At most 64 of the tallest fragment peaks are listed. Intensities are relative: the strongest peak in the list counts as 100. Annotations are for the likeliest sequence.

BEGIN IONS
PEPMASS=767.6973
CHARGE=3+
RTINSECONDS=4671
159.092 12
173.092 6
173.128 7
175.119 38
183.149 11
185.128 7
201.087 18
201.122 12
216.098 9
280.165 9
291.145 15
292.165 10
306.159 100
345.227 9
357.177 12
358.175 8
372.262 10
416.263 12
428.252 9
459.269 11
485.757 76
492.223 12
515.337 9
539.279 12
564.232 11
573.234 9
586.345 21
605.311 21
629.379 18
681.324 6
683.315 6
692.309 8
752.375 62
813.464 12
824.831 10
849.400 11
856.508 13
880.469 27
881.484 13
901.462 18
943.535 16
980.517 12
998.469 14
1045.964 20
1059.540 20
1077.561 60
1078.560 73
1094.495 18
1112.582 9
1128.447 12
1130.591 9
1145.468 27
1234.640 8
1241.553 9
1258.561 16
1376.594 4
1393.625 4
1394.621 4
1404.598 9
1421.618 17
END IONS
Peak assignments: 175.119 = y1, 306.159 = y2, 492.223 = y4, 605.311 = y5, 752.375 = y6, 880.469 = y7, 1145.468 = b10, 573.234 = b10 2+, 1258.561 = b11, 1421.618 = b12, 998.469 = b17 2+, 681.324 = b6-H2O, 1128.447 = b10-NH3, 564.232 = b10-H2O 2+, 1404.598 = b12-NH3, 1393.625 = a12, 1394.621 = a12 isotope
Proposed sequence: QEGDRLSDEDLYKFLADMR
Certainty: fairly high, 90%
Next best: none
Modified residues: none
Calculated mass: 2300.0743 Da
Measured neutral mass: 2300.070 Da
Order not shown by the fragments: Q1-D10, A16-D17

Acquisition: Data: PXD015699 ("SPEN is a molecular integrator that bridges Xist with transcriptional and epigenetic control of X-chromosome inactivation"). Origin (species): Mus musculus. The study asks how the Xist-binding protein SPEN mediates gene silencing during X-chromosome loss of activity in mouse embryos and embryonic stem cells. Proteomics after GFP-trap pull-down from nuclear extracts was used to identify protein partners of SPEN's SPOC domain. Sample details: material: nuclear extract; extract: GFP-trap immunoprecipitate. The protease used was trypsin. The peptide ions were fragmented by HCD; the mass spectrometer was Q Exactive HF-X.